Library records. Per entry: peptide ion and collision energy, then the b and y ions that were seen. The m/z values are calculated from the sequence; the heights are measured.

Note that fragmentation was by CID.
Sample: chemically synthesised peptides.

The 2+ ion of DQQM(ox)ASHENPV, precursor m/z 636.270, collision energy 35
[215.139, 0.382] "y(2)"
[244.093, 0.019] "b(2)"
[298.145, 0.001] "y(5) 2+"
[329.182, 0.018] "y(3)"
[372.151, 0.013] "b(3)"
[377.180, 0.001] "y(7) 2+"
[407.661, 0.002] "b(7) 2+"
[458.225, 0.015] "y(4)"
[472.182, 0.006] "b(8) 2+"
[514.727, 0.029] "y(9) 2+"
[519.187, 0.029] "b(4)"
[529.204, 0.196] "b(9) 2+"
[577.730, 0.203] "b(10) 2+"
[578.756, 0.206] "y(10) 2+"
[590.224, 0.038] "b(5)"
[595.283, 0.086] "y(5)"
[677.256, 0.029] "b(6)"
[682.315, 0.047] "y(6)"
[753.353, 0.039] "y(7)"
[814.315, 0.036] "b(7)"
[900.388, 0.033] "y(8)"
[943.357, 0.047] "b(8)"
[1028.447, 0.035] "y(9)"
[1057.400, 1.000] "b(9)"
[1154.453, 0.001] "b(10)"
[1156.505, 0.001] "y(10)"

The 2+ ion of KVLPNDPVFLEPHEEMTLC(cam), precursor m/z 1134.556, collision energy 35
[341.255, 0.038] "b(3)"
[393.180, 0.012] "y(3)"
[438.307, 0.011] "b(4)"
[524.221, 0.025] "y(4)"
[552.350, 0.019] "b(5)"
[562.329, 0.002] "b(10) 2+"
[573.234, 0.006] "y(9) 2+"
[653.263, 0.024] "y(5)"
[667.377, 0.756] "b(6)"
[675.377, 0.002] "b(12) 2+"
[703.310, 0.008] "y(11) 2+"
[743.906, 0.033] "b(13) 2+"
[764.430, 0.009] "b(7)"
[782.306, 0.022] "y(6)"
[801.371, 0.017] "y(13) 2+"
[808.428, 0.075] "b(14) 2+"
[863.499, 0.173] "b(8)"
[872.949, 0.234] "b(15) 2+"
[915.906, 0.020] "y(15) 2+"
[919.365, 0.082] "y(7)"
[938.469, 0.275] "b(16) 2+"
[964.432, 0.216] "y(16) 2+"
[988.993, 0.413] "b(17) 2+"
[1010.567, 0.114] "b(9)"
[1016.418, 0.806] "y(8)"
[1020.974, 0.201] "y(17) 2+"
[1045.535, 1.000] "b(18) 2+"
[1070.508, 0.046] "y(18) 2+"
[1123.651, 0.122] "b(10)"
[1145.460, 0.058] "y(9)"
[1252.694, 0.739] "b(11)"
[1258.544, 0.084] "y(10)"
[1349.746, 0.015] "b(12)"
[1405.613, 0.210] "y(11)"
[1486.805, 0.091] "b(13)"
[1504.681, 0.017] "y(12)"
[1601.734, 0.721] "y(13)"
[1615.848, 0.063] "b(14)"
[1716.761, 0.024] "y(14)"
[1744.891, 0.036] "b(15)"
[1830.804, 0.007] "y(15)"
[1875.931, 0.016] "b(16)"
[1927.856, 0.156] "y(16)"
[1976.979, 0.004] "b(17)"

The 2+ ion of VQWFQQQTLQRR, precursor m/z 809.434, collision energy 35
[228.134, 0.077] "b(2)"
[331.220, 0.055] "y(2)"
[401.238, 0.055] "y(6) 2+"
[414.214, 0.677] "b(3)"
[459.279, 0.133] "y(3)"
[465.267, 0.090] "y(7) 2+"
[529.297, 0.152] "y(8) 2+"
[561.282, 0.259] "b(4)"
[572.363, 0.209] "y(4)"
[602.831, 0.350] "y(9) 2+"
[673.410, 0.233] "y(5)"
[689.341, 0.188] "b(5)"
[695.871, 0.936] "y(10) 2+"
[722.378, 0.137] "b(11) 2+"
[759.900, 0.312] "y(11) 2+"
[817.399, 0.070] "b(6)"
[929.528, 0.159] "y(7)"
[945.458, 0.118] "b(7)"
[1046.505, 0.031] "b(8)"
[1057.586, 0.129] "y(8)"
[1159.589, 0.107] "b(9)"
[1204.655, 0.087] "y(9)"
[1287.648, 0.091] "b(10)"
[1390.734, 0.076] "y(10)"
[1443.749, 1.000] "b(11)"

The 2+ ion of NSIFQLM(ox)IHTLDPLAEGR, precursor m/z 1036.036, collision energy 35
[315.166, 0.011] "b(3)"
[361.183, 0.014] "y(3)"
[432.220, 0.020] "y(4)"
[462.235, 0.005] "b(4)"
[486.261, 0.006] "y(9) 2+"
[545.304, 0.013] "y(5)"
[590.293, 0.013] "b(5)"
[601.305, 0.006] "b(10) 2+"
[611.333, 0.004] "y(11) 2+"
[642.357, 1.000] "y(6)"
[684.851, 0.014] "y(12) 2+"
[703.377, 0.019] "b(6)"
[715.361, 0.001] "b(12) 2+"
[741.393, 0.031] "y(13) 2+"
[757.384, 0.123] "y(7)"
[805.422, 0.029] "y(14) 2+"
[820.429, 0.008] "b(14) 2+"
[850.413, 0.031] "b(7)"
[870.468, 0.094] "y(8)"
[878.956, 0.115] "y(15) 2+"
[920.469, 0.011] "b(16) 2+"
[935.498, 0.058] "y(16) 2+"
[963.497, 0.059] "b(8)"
[971.516, 0.196] "y(9)"
[979.014, 0.035] "y(17) 2+"
[1100.556, 0.071] "b(9)"
[1108.575, 0.252] "y(10)"
[1201.603, 0.058] "b(10)"
[1221.659, 0.099] "y(11)"
[1314.688, 0.080] "b(11)"
[1368.694, 0.062] "y(12)"
[1429.714, 0.429] "b(12)"
[1481.778, 0.036] "y(13)"
[1526.767, 0.003] "b(13)"
[1609.837, 0.013] "y(14)"
[1639.851, 0.011] "b(14)"
[1710.888, 0.014] "b(15)"
[1756.905, 0.015] "y(15)"
[1839.931, 0.024] "b(16)"
[1869.989, 0.001] "y(16)"
[1896.952, 0.007] "b(17)"

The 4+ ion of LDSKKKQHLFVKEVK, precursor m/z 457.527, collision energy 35
[147.113, 0.017] "y(1)"
[188.116, 0.001] "y(3) 2+"
[201.467, 0.032] "y(5) 3+"
[229.118, 0.086] "b(2)"
[234.150, 0.001] "b(6) 3+"
[246.181, 0.138] "y(2)"
[252.163, 0.006] "y(4) 2+"
[286.674, 0.002] "b(5) 2+"
[288.185, 0.001] "y(7) 3+"
[301.697, 0.009] "y(5) 2+"
[316.150, 0.005] "b(3)"
[322.522, 0.002] "b(8) 3+"
[333.871, 0.003] "y(8) 3+"
[350.721, 0.027] "b(6) 2+"
[360.217, 0.021] "b(9) 3+"
[375.224, 0.035] "y(3)"
[375.231, 0.035] "y(6) 2+"
[376.557, 0.006] "y(9) 3+"
[414.751, 0.013] "b(7) 2+"
[419.256, 0.035] "y(10) 3+"
[431.773, 0.035] "y(7) 2+"
[442.263, 0.035] "b(11) 3+"
[444.245, 0.021] "b(4)"
[461.954, 0.005] "y(11) 3+"
[483.280, 0.070] "b(8) 2+"
[484.961, 0.029] "b(12) 3+"
[500.303, 0.032] "y(8) 2+"
[503.319, 0.038] "y(4)"
[504.652, 0.033] "y(12) 3+"
[527.975, 0.302] "b(13) 3+"
[539.822, 0.024] "b(9) 2+"
[560.998, 0.067] "b(14) 3+"
[564.332, 0.016] "y(9) 2+"
[572.340, 1.000] "b(5)"
[602.387, 0.044] "y(5)"
[613.356, 0.029] "b(10) 2+"
[628.380, 0.030] "y(10) 2+"
[662.890, 0.081] "b(11) 2+"
[692.427, 0.039] "y(11) 2+"
[700.435, 0.004] "b(6)"
[726.938, 0.093] "b(12) 2+"
[749.456, 0.047] "y(6)"
[756.475, 0.004] "y(12) 2+"
[791.459, 0.007] "b(13) 2+"
[799.991, 0.001] "y(13) 2+"
[828.494, 0.001] "b(7)"
[857.504, 0.001] "y(14) 2+"
[862.540, 0.012] "y(7)"
[965.553, 0.001] "b(8)"
[999.599, 0.002] "y(8)"
[1078.637, 0.001] "b(9)"
[1127.657, 0.001] "y(9)"
[1324.774, 0.001] "b(11)"

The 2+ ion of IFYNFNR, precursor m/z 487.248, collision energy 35
[175.119, 0.009] "y(1)"
[261.160, 0.295] "b(2)"
[289.162, 0.035] "y(2)"
[357.172, 0.024] "y(5) 2+"
[424.223, 0.042] "b(3)"
[430.706, 0.036] "y(6) 2+"
[436.230, 0.055] "y(3)"
[538.266, 0.022] "b(4)"
[550.273, 0.121] "y(4)"
[685.334, 0.013] "b(5)"
[713.337, 1.000] "y(5)"
[799.377, 0.007] "b(6)"
[860.405, 0.081] "y(6)"

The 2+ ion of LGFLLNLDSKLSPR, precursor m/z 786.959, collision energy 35
[272.172, 0.126] "y(2)"
[318.181, 0.203] "b(3)"
[359.204, 0.244] "y(3)"
[401.725, 0.007] "y(7) 2+"
[431.265, 0.139] "b(4)"
[458.267, 0.020] "y(8) 2+"
[472.288, 0.237] "y(4)"
[515.288, 0.075] "y(9) 2+"
[544.349, 0.089] "b(5)"
[571.830, 0.139] "y(10) 2+"
[600.383, 0.120] "y(5)"
[628.372, 0.233] "y(11) 2+"
[651.377, 0.110] "b(12) 2+"
[658.392, 0.087] "b(6)"
[687.415, 0.710] "y(6)"
[701.906, 0.240] "y(12) 2+"
[730.417, 0.276] "y(13) 2+"
[771.476, 0.168] "b(7)"
[802.442, 0.550] "y(7)"
[886.503, 0.152] "b(8)"
[915.526, 0.399] "y(8)"
[973.535, 0.056] "b(9)"
[1029.569, 1.000] "y(9)"
[1101.630, 0.088] "b(10)"
[1142.653, 0.422] "y(10)"
[1214.714, 0.193] "b(11)"
[1255.737, 0.055] "y(11)"
[1301.746, 0.142] "b(12)"
[1398.799, 0.021] "b(13)"
[1402.805, 0.010] "y(12)"
[1459.827, 0.001] "y(13)"

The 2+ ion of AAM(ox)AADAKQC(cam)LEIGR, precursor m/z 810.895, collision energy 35
[232.140, 0.036] "y(2)"
[290.117, 0.086] "b(3)"
[345.224, 0.284] "y(3)"
[361.154, 0.084] "b(4)"
[373.679, 0.009] "b(8) 2+"
[432.191, 0.051] "b(5)"
[438.224, 0.021] "y(7) 2+"
[474.267, 0.123] "y(4)"
[502.271, 0.061] "y(8) 2+"
[537.790, 0.148] "y(9) 2+"
[547.218, 0.239] "b(6)"
[574.265, 0.039] "b(11) 2+"
[587.351, 0.092] "y(5)"
[595.303, 0.021] "y(10) 2+"
[618.255, 0.222] "b(7)"
[630.822, 0.112] "y(11) 2+"
[666.340, 0.256] "y(12) 2+"
[695.329, 0.120] "b(13) 2+"
[739.858, 0.295] "y(13) 2+"
[746.350, 0.424] "b(8)"
[747.382, 0.793] "y(6)"
[775.377, 0.386] "y(14) 2+"
[874.409, 0.117] "b(9)"
[875.440, 0.871] "y(7)"
[1003.535, 0.498] "y(8)"
[1034.439, 0.062] "b(10)"
[1074.572, 1.000] "y(9)"
[1147.523, 0.074] "b(11)"
[1189.599, 0.628] "y(10)"
[1260.636, 0.293] "y(11)"
[1276.566, 0.186] "b(12)"
[1331.674, 0.124] "y(12)"
[1389.650, 0.113] "b(13)"
[1446.672, 0.062] "b(14)"
[1478.709, 0.018] "y(13)"

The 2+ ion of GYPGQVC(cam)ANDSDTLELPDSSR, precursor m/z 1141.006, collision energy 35
[349.183, 0.026] "y(3)"
[375.166, 0.001] "b(4)"
[464.210, 0.005] "y(4)"
[503.225, 0.004] "b(5)"
[561.263, 0.197] "y(5)"
[602.293, 0.018] "b(6)"
[667.807, 0.001] "y(12) 2+"
[674.347, 0.129] "y(6)"
[760.347, 0.001] "y(14) 2+"
[762.324, 0.009] "b(7)"
[803.389, 0.073] "y(7)"
[833.361, 0.011] "b(8)"
[840.362, 0.001] "y(15) 2+"
[889.897, 0.001] "y(16) 2+"
[916.473, 0.025] "y(8)"
[947.404, 0.006] "b(9)"
[953.926, 0.003] "y(17) 2+"
[982.437, 0.001] "y(18) 2+"
[1017.521, 0.050] "y(9)"
[1030.963, 1.000] "y(19) 2+"
[1062.431, 0.023] "b(10)"
[1112.495, 0.005] "y(20) 2+"
[1132.548, 0.013] "y(10)"
[1149.463, 0.001] "b(11)"
[1219.580, 0.059] "y(11)"
[1264.490, 0.021] "b(12)"
[1334.607, 0.026] "y(12)"
[1365.538, 0.006] "b(13)"
[1448.650, 0.038] "y(13)"
[1478.622, 0.023] "b(14)"
[1519.687, 0.034] "y(14)"
[1607.664, 0.056] "b(15)"
[1679.718, 0.082] "y(15)"
[1720.748, 0.101] "b(16)"
[1778.786, 0.032] "y(16)"
[1817.801, 0.002] "b(17)"
[1906.845, 0.002] "y(17)"
[1932.828, 0.014] "b(18)"
[1963.866, 0.006] "y(18)"

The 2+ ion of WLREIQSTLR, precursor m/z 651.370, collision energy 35
[288.203, 0.124] "y(2)"
[300.171, 0.110] "b(2)"
[302.674, 0.016] "y(5) 2+"
[359.216, 0.011] "y(6) 2+"
[389.251, 0.086] "y(3)"
[413.732, 0.063] "b(6) 2+"
[456.272, 0.234] "b(3)"
[457.248, 0.084] "b(7) 2+"
[476.283, 0.295] "y(4)"
[501.788, 0.225] "y(8) 2+"
[507.772, 0.019] "b(8) 2+"
[558.330, 0.224] "y(9) 2+"
[564.314, 0.058] "b(9) 2+"
[585.314, 0.301] "b(4)"
[604.341, 0.404] "y(5)"
[698.398, 0.178] "b(5)"
[717.425, 0.590] "y(6)"
[826.457, 0.420] "b(6)"
[846.468, 1.000] "y(7)"
[913.489, 0.184] "b(7)"
[1002.569, 0.032] "y(8)"
[1014.537, 0.331] "b(8)"
[1115.653, 0.003] "y(9)"
[1127.621, 0.551] "b(9)"